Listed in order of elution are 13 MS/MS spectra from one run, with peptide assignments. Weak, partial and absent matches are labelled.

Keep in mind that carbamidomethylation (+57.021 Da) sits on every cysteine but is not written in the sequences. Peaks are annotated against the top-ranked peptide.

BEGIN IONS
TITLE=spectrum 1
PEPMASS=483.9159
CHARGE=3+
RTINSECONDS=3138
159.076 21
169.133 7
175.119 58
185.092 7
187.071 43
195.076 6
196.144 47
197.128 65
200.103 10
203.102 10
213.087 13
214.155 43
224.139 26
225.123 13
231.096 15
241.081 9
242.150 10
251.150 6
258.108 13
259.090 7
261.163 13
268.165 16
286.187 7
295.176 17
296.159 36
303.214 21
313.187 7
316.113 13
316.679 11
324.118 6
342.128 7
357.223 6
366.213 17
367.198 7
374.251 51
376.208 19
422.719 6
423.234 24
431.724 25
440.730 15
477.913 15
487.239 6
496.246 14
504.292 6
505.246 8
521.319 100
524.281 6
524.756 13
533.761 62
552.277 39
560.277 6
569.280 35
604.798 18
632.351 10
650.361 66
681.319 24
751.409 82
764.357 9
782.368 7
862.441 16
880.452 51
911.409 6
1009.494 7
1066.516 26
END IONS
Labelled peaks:
* 175.119 = y1 +R
* 303.214 = y2 +K
* 374.251 = y3 +A
* 521.319 = y4 +F
* 261.163 = y4++
* 650.361 = y5 +E
* 751.409 = y6 +T
* 376.208 = y6++
* 880.452 = y7 +E
* 440.730 = y7++
* 1009.494 = y8 +E
* 505.246 = y8++
* 1066.516 = y9 +G
* 533.761 = y9++
* 569.280 = y10++ +A
* 604.798 = y11++ +A
* 242.150 = b2 +QL
* 313.187 = b3 +A
* 286.187 = y2-NH3
* 357.223 = y3-NH3
* 504.292 = y4-NH3
* 632.351 = y5-H2O
* 316.679 = y5-H2O++
* 862.441 = y7-H2O
* 431.724 = y7-H2O++
* 496.246 = y8-H2O++
* 524.756 = y9-H2O++
* 560.277 = y10-H2O++
* 224.139 = b2-H2O
* 225.123 = b2-NH3
* 295.176 = b3-H2O
* 296.159 = b3-NH3
* 366.213 = b4-H2O
* 367.198 = b4-NH3
* 423.234 = b5-H2O
* 552.277 = b6-H2O
* 681.319 = b7-H2O
* 782.368 = b8-H2O
* 911.409 = b9-H2O
* 214.155 = a2
* 477.913 = precursor-H2O+++
* 159.076 = int. GE-CO
* 187.071 = int. GE
* 200.103 = int. AAG
* 203.102 = int. ET-CO
* 213.087 = int. ET-H2O
* 231.096 = int. ET
* 241.081 = int. EE-H2O
* 258.108 = int. AGE
* 259.090 = int. EE
* 316.113 = int. GEE
Possible peptides: {"QLAAGEETEFAKR": "firm, 99%"}

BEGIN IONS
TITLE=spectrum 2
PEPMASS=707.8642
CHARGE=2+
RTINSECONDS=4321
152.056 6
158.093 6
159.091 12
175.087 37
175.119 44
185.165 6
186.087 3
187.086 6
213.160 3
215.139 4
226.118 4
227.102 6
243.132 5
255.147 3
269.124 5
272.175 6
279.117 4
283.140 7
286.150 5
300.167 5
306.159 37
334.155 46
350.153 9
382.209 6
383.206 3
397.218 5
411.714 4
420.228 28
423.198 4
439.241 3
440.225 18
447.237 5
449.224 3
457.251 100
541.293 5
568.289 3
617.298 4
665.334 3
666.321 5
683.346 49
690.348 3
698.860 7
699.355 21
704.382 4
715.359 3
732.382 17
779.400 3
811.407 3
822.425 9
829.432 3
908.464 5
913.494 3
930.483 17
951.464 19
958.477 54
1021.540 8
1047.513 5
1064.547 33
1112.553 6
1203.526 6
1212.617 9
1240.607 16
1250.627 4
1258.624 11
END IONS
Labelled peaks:
* 175.119 = y1 +R
* 457.251 = y4 +PGQ
* 683.346 = y6 +PE
* 420.228 = y7++ +R
* 541.293 = y9++ +LE
* 334.155 = b2 +FW
* 447.237 = b3 +L
* 732.382 = b5 +ER
* 829.432 = b6 +P
* 958.477 = b7 +E
* 1112.553 = b9 +PG
* 1240.607 = b10 +Q
* 158.093 = y1-NH3
* 286.150 = y2-NH3
* 439.241 = y4-H2O
* 440.225 = y4-NH3
* 568.289 = y5-H2O
* 665.334 = y6-H2O
* 666.321 = y6-NH3
* 822.425 = y7-NH3
* 411.714 = y7-NH3++
* 951.464 = y8-NH3
* 1064.547 = y9-NH3
* 1250.627 = y10-NH3
* 715.359 = b5-NH3
* 306.159 = a2
* 930.483 = a7
* 1212.617 = a10
* 698.860 = precursor-H2O++
* 699.355 = precursor-NH3++
* 186.087 = int. GQ
* 215.139 = int. LE-CO
* 227.102 = int. PE
* 243.132 = int. LE
* 283.140 = int. PGQ
* 383.206 = int. ERP
* 159.091 = imm(W)
Possible peptides: {"FWLERPEPGQR": "firm, 99%"}

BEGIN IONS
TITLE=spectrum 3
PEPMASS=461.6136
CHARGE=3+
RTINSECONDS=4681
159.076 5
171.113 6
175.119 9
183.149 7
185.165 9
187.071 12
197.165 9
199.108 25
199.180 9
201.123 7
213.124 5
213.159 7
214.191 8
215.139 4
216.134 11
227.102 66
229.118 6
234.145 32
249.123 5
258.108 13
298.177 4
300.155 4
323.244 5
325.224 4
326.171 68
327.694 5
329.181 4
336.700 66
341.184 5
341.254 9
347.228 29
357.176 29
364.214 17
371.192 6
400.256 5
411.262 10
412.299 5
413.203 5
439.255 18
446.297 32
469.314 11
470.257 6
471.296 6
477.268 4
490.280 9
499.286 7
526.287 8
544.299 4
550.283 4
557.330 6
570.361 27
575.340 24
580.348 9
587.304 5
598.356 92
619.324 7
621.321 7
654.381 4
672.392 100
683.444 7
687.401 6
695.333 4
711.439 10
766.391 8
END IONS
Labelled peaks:
* 234.145 = y2 +SK
* 347.228 = y3 +L
* 446.297 = y4 +V
* 575.340 = y5 +E
* 672.392 = y6 +P
* 336.700 = y6++
* 341.254 = b3 +KIV
* 469.314 = b5 +AG
* 598.356 = b6 +E
* 711.439 = b7 +I
* 216.134 = y2-H2O
* 215.139 = y4-NH3++
* 557.330 = y5-H2O
* 654.381 = y6-H2O
* 327.694 = y6-H2O++
* 477.268 = y9-H2O++
* 323.244 = b3-H2O
* 580.348 = b6-H2O
* 214.191 = a2
* 570.361 = a6
* 683.444 = a7
* 159.076 = int. GE-CO
* 171.113 = int. VA
* 185.165 = int. IV-CO
* 187.071 = int. GE
* 199.108 = int. PE-CO
* 201.123 = int. LS
* 213.159 = int. IV
* 227.102 = int. PE
* 229.118 = int. EV
* 258.108 = int. AGE
* 300.155 = int. GEI
* 326.171 = int. PEV
* 357.176 = int. VAGE
* 371.192 = int. AGEI
* 439.255 = int. IPEV
* 526.287 = int. PEVLS
Possible peptides: {"KIVAGEIPEVLSK": "firm, 99%"}

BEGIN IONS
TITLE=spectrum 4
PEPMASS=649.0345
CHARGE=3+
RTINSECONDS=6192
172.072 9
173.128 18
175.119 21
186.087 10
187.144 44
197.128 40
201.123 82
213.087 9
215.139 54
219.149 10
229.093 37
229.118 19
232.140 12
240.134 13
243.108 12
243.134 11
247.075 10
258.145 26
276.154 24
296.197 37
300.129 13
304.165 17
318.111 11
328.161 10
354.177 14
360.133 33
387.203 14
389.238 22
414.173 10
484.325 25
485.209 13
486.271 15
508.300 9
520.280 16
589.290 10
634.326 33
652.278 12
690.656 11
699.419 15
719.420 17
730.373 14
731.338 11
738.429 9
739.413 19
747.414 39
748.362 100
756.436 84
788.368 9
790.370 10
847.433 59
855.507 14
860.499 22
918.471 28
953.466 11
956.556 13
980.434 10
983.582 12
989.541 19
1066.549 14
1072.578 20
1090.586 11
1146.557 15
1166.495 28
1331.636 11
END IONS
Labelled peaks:
* 175.119 = y1 +R
* 484.325 = y4 +PVI
* 699.419 = y6 +NT
* 756.436 = y7 +G
* 855.507 = y8 +V
* 956.556 = y9 +T
* 634.326 = b6
* 747.414 = b7 +I
* 860.499 = b8 +L
* 989.541 = b9 +E
* 1090.586 = b10 +T
* 738.429 = y7-H2O
* 739.413 = y7-NH3
* 486.271 = b9-H2O++
* 1072.578 = b10-H2O
* 719.420 = a7
* 240.134 = int. GSI-H2O
* 258.145 = int. GSI
Possible peptides: {"GRLYGSILETVGNTPVIR": "firm, 99%"}
Likely co-fragmented peptide: ITVFGVGGAGGNAVNNMIEK, 3+, precursor 650.00. Ions: b2 215.139, y2 276.154, y3 389.238, y4 520.280, y6 748.362, y7 847.433, y8 918.471, y11 1146.557, y14 1331.636

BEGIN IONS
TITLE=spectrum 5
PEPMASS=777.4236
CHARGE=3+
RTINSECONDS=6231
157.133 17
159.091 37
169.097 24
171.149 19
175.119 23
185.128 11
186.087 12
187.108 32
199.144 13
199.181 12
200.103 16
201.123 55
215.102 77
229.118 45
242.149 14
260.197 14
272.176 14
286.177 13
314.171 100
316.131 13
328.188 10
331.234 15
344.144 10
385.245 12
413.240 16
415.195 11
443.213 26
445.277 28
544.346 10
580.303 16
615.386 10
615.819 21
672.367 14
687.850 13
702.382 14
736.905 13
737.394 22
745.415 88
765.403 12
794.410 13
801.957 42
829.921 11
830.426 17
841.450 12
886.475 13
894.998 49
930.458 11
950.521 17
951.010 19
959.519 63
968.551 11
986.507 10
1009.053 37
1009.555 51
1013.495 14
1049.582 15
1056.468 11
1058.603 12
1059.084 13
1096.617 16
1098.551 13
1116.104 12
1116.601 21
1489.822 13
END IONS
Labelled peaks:
* 260.197 = y2 +LK
* 331.234 = y3 +A
* 445.277 = y4 +N
* 544.346 = y5 +V
* 615.386 = y6 +A
* 1489.822 = y13
* 745.415 = y13++
* 801.957 = y14++ +L
* 894.998 = y15++ +W
* 959.519 = y16++ +E
* 1009.053 = y17++ +V
* 1116.104 = y19++ +DV
* 215.102 = b2 +VD
* 314.171 = b3 +V
* 413.240 = b4 +V
* 841.450 = b7 +EWL
* 736.905 = y13-NH3++
* 950.521 = y16-H2O++
* 951.010 = y16-NH3++
* 1049.582 = y18-H2O++
* 187.108 = a2
* 286.177 = a3
* 385.245 = a4
* 157.133 = int. AL-CO
* 171.149 = int. VV-CO
* 185.128 = int. AL
* 186.087 = int. NA
* 199.144 = int. VV
* 200.103 = int. QA
* 201.123 = int. VE-CO
* 229.118 = int. VE
* 316.131 = int. EW
* 328.188 = int. VVE
* 415.195 = int. VEW
* 443.213 = int. DVVE
* 159.091 = imm(W)
* 1009.555 = y17++ isotope
* 1116.601 = y19++ isotope
Possible peptides: {"VDVVEWLPIRDHQQAVNALK": "firm, 99%"}

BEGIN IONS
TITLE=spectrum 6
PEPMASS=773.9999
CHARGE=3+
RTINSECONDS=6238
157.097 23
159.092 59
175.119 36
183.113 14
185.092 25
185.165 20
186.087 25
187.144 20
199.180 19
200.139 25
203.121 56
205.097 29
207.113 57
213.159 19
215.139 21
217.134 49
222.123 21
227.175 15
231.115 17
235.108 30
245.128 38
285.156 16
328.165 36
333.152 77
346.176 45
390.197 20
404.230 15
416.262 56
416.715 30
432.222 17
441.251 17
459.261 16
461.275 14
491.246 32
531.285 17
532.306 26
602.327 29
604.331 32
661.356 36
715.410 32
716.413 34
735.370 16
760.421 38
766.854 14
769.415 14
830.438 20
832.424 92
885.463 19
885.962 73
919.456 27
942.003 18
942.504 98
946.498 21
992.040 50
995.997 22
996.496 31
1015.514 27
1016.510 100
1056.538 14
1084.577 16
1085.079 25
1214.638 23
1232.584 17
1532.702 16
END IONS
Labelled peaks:
* 390.197 = y4
* 491.246 = y5 +T
* 604.331 = y6 +L
* 735.370 = y7 +M
* 832.424 = y8 +P
* 416.715 = y8++
* 919.456 = y9 +S
* 1016.510 = y10 +P
* 1232.584 = y12 +DT
* 235.108 = b2 +AY
* 207.113 = a2
* 159.092 = imm(W)
Possible peptides: {"AYYGNSDWMDTPSPMLTAGDK": "good, 90%"}

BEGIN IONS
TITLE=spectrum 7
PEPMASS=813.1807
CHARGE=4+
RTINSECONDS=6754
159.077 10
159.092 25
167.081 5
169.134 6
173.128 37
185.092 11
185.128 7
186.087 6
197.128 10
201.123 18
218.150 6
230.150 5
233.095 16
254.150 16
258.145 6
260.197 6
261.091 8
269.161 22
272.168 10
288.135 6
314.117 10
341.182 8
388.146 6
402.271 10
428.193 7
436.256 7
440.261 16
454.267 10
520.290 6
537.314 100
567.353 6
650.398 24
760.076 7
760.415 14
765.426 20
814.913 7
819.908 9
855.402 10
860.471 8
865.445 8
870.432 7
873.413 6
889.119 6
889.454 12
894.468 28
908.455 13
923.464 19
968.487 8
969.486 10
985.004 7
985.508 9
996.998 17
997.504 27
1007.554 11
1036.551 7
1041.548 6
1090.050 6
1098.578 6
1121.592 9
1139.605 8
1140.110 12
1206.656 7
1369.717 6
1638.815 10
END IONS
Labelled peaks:
* 260.197 = y2 +LK
* 402.271 = y4 +AA
* 860.471 = y8
* 1098.578 = y10 +TH
* 1638.815 = y15
* 819.908 = y15++
* 870.432 = y16++ +T
* 985.004 = y18++ +TK
* 1041.548 = y19++ +I
* 1139.605 = y21++ +PV
* 760.076 = y21+++
* 865.445 = y25+++
* 889.119 = y26+++ +A
* 201.123 = b2 +TV
* 258.145 = b3 +G
* 997.504 = b30+++
* 341.182 = b4-H2O
* 454.267 = b5-H2O
* 567.353 = b6-H2O
* 173.128 = a2
* 230.150 = a3
* 186.087 = int. AGG
* 159.092 = imm(W)
* 760.415 = y21+++ isotope
* 889.454 = y26+++ isotope
* 985.508 = y18++ isotope
* 1140.110 = y21++ isotope
Possible peptides: {"TVGTLLAGGSDPVITKTPEGAWTHEITDAALK": "good, 90%"}
Likely co-fragmented peptide: EMAADNKILGQFNLEDIPPAPR, 3+, precursor 813.75. Ions: b2 261.091, y4 440.261, y5 537.314, y6 650.398, y7 765.426, b8 873.413, y8 894.468, y9 1007.554, y10 1121.592

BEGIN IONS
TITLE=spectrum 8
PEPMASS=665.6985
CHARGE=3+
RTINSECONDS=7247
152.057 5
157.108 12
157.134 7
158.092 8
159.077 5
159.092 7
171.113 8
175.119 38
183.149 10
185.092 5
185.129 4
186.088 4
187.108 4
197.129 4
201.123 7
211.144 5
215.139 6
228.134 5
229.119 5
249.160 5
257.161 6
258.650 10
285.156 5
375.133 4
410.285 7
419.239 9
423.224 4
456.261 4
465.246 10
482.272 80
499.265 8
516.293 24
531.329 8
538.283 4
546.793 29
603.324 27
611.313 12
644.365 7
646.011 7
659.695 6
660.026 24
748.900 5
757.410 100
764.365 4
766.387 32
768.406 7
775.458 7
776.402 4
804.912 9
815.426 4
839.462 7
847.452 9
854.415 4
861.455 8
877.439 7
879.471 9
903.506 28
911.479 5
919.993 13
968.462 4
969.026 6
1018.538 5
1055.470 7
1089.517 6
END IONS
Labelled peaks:
* 175.119 = y1 +R
* 531.329 = y5
* 903.506 = y8 +QMI
* 1018.538 = y9 +D
* 644.365 = y11++ +RI
* 757.410 = y13++ +PE
* 919.993 = y16++ +PID
* 482.272 = b4
* 546.793 = b9++
* 776.402 = b13++
* 804.912 = b14++ +G
* 861.455 = b15++ +I
* 157.108 = y1-H2O
* 158.092 = y1-NH3
* 257.161 = y2-NH3
* 748.900 = y13-NH3++
* 911.479 = y16-NH3++
* 465.246 = b4-NH3
* 538.283 = b9-NH3++
* 659.695 = precursor-H2O+++
* 660.026 = precursor-NH3+++
* 183.149 = int. PI-CO
* 201.123 = int. IS
* 211.144 = int. PI
* 229.119 = int. ID
* 375.133 = int. DQM
* 423.224 = int. PIDP
* 611.313 = int. PERID
Possible peptides: {"RPIDPERIDQMISGIVR": "firm, 99%"}
Likely co-fragmented peptide: GLNAQWTDGGLLYSPPFR, 3+, precursor 664.67. Ions: b2 171.113, b3 285.156, y3 419.239, y4 516.293, y5 603.324, y6 766.387, y7 879.471

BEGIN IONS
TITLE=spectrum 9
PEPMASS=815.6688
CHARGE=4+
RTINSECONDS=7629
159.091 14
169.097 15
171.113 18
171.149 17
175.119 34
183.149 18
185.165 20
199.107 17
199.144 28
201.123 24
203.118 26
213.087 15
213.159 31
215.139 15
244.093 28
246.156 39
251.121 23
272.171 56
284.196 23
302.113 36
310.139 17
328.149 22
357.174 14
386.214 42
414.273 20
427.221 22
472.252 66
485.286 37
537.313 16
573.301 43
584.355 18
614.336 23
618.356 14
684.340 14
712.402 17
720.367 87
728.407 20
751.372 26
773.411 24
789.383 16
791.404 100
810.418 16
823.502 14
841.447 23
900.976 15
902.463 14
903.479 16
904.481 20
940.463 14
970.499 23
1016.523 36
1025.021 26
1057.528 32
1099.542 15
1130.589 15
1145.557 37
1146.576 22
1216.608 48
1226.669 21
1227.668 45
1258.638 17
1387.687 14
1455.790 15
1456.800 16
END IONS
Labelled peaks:
* 175.119 = y1 +R
* 246.156 = y2 +A
* 472.252 = y4 +PE
* 573.301 = y5 +T
* 720.367 = y6 +F
* 791.404 = y7 +A
* 904.481 = y8 +L
* 773.411 = y14++
* 1025.021 = y18++
* 357.174 = b4
* 310.139 = int. PTE-H2O
* 328.149 = int. PTE
* 427.221 = int. PTEV
Possible peptides: {"SAPTEVLDGVELPSYRGDIINELAFTPEAR": "good, 90%"}

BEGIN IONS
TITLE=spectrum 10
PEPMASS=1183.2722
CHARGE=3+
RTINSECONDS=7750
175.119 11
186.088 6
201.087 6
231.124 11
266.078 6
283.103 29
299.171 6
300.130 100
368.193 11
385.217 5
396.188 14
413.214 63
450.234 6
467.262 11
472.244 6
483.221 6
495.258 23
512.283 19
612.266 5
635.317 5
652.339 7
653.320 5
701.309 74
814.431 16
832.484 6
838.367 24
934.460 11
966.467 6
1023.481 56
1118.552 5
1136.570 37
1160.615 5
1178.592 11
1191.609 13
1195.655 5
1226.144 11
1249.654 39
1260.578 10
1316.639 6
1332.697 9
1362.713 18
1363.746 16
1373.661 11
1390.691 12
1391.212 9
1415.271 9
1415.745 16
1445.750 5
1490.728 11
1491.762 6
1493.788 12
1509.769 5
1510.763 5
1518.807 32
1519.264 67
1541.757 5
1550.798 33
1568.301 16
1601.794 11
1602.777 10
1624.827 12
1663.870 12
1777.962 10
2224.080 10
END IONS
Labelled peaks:
* 701.309 = y7
* 838.367 = y8 +H
* 966.467 = y9 +K
* 1023.481 = y10 +G
* 1136.570 = y11 +L
* 1249.654 = y12 +I
* 1493.788 = y14 +MI
* 1550.798 = y15 +G
* 1663.870 = y16 +L
* 1332.697 = y25++
* 1568.301 = y30++
* 1624.827 = y31++ +L
* 300.130 = b3 +NGQ
* 413.214 = b4 +L
* 512.283 = b5 +V
* 1541.757 = b15
* 201.087 = y2-H2O
* 1118.552 = y11-H2O
* 1509.769 = y29-H2O++
* 283.103 = b3-NH3
* 396.188 = b4-NH3
* 495.258 = b5-NH3
* 652.339 = b7-H2O
* 653.320 = b7-NH3
* 934.460 = b18-NH3++
* 1415.745 = b27-NH3++
* 385.217 = a4
* 186.088 = int. GQ
* 299.171 = int. GQL
* 483.221 = int. PGEQA
* 612.266 = int. PGEQAE
Possible peptides: {"NGQLVGTVDVDKVTDDDLLGMIILGKHPGEQAEA": "good, 90%"}

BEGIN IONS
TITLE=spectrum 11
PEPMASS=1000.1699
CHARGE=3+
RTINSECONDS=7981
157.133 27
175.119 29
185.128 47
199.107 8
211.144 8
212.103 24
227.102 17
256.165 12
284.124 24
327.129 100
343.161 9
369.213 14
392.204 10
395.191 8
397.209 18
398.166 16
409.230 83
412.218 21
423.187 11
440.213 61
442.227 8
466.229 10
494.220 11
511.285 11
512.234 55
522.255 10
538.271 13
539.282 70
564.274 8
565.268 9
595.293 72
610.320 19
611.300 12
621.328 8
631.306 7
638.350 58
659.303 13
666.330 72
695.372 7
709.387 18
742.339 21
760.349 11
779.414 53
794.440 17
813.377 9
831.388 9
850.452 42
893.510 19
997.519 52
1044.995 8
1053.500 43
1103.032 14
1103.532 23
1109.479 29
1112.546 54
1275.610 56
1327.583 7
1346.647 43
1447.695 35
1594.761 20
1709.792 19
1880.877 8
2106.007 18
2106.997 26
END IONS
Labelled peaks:
* 175.119 = y1 +R
* 409.230 = y3 +PH
* 538.271 = y4 +E
* 595.293 = y5 +G
* 666.330 = y6 +A
* 779.414 = y7 +L
* 850.452 = y8 +A
* 997.519 = y9 +F
* 1112.546 = y10 +D
* 1275.610 = y11 +Y
* 1346.647 = y12 +A
* 1447.695 = y13 +T
* 1594.761 = y14 +F
* 1709.792 = y15 +D
* 2106.007 = y19
* 1053.500 = y19++
* 1103.032 = y20++ +V
* 185.128 = b2 +AL
* 256.165 = b3 +A
* 695.372 = b7
* 794.440 = b8 +V
* 893.510 = b9 +V
* 392.204 = y3-NH3
* 1044.995 = y19-NH3++
* 564.274 = b6-H2O
* 157.133 = a2
* 199.107 = int. PE-CO
* 212.103 = int. PN
* 227.102 = int. PE
* 284.124 = int. PEG
* 327.129 = int. PND
* 343.161 = int. NDL
* 397.209 = int. PEGL
* 398.166 = int. APND
* 440.213 = int. PNDL
* 442.227 = int. NDLV
* 512.234 = int. PEGLD
* 539.282 = int. PNDLV
* 638.350 = int. PNDLVV
* 659.303 = int. PEGLDF
* 1103.532 = y20++ isotope
* 2106.997 = y19 isotope
Possible peptides: {"ALAPNDLVVPEGLDFTAYDFALAGEPHR": "firm, 99%"}

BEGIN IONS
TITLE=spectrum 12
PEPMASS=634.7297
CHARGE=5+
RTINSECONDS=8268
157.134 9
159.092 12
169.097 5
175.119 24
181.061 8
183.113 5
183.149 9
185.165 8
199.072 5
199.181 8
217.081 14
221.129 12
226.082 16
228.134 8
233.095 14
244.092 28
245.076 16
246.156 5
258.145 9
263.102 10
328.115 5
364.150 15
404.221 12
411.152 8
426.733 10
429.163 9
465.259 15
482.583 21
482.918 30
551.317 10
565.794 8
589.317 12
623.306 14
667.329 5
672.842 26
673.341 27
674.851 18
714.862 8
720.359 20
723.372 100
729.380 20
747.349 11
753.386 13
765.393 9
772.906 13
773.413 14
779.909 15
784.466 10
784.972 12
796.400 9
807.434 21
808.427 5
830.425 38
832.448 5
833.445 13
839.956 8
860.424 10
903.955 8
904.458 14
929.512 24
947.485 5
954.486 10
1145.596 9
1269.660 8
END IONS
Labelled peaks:
* 175.119 = y1 +R
* 426.733 = y6++
* 589.317 = y9++ +PLD
* 674.851 = y11++ +GN
* 723.372 = y12++ +P
* 482.583 = y12+++
* 772.906 = y13++ +V
* 830.425 = y14++ +D
* 903.955 = y15++ +F
* 954.486 = y16++ +T
* 244.092 = b2 +EN
* 714.862 = y12-NH3++
* 226.082 = b2-H2O
* 1145.596 = b10-H2O
* 328.115 = int. PDD
* 364.150 = int. TFD
* 159.092 = imm(W)
* 482.918 = y12+++ isotope
* 773.413 = y13++ isotope
* 904.458 = y15++ isotope
Possible peptides: {"ENLPIRLPDDVTFDVPGNPLDRHPTWR": "good, 90%"}

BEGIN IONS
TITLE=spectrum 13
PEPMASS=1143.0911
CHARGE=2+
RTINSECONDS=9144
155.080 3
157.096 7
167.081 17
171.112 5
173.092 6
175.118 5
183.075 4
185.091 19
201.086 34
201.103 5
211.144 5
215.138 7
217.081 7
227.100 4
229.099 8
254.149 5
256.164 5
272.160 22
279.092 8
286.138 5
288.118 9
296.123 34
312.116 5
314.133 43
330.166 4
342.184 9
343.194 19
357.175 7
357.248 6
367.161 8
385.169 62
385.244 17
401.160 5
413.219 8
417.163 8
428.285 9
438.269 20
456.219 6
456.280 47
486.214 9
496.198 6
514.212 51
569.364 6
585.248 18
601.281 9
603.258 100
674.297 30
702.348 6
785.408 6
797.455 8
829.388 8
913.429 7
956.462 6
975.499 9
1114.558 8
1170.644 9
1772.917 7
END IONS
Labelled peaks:
* 603.258 = y6
* 674.297 = y7 +A
* 215.138 = b2 +IT
* 272.160 = b3 +G
* 385.244 = b4 +L
* 569.364 = b6 +LA
* 797.455 = b8 +PM
* 201.086 = y2-H2O
* 585.248 = y6-H2O
* 254.149 = b3-H2O
* 357.248 = a4
* 288.118 = int. SEA
* 296.123 = int. PSE-H2O
* 314.133 = int. PSE
* 330.166 = int. IDT
* 342.184 = int. PML
* 385.169 = int. APSE
* 413.219 = int. LAPM
* 417.163 = int. SEAE
* 514.212 = int. PSEAE
* 601.281 = int. PMLAGM
Possible peptides: {"ITGLLAPMLAGMIDTLAPSEAEA": "fair, 80%", "ITGLALPMLAGMIDTLAPSEAEA": "speculative, 10%"}

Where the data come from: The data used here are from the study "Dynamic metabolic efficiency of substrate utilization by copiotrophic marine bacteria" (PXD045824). Species in the dataset: Alteromonas macleodii and Ruegeria pomeroyi DSS-3. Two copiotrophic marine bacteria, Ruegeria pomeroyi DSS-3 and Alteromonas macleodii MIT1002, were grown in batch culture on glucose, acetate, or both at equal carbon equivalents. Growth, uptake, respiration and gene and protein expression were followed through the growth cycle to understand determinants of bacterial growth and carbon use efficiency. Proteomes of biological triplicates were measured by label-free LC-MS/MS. Sample details: strain: DSS-3; material: cells; medium: glucose + acetate. Proteins were subjected to digestion with trypsin. The experiment used Orbitrap Fusion as its mass spectrometer.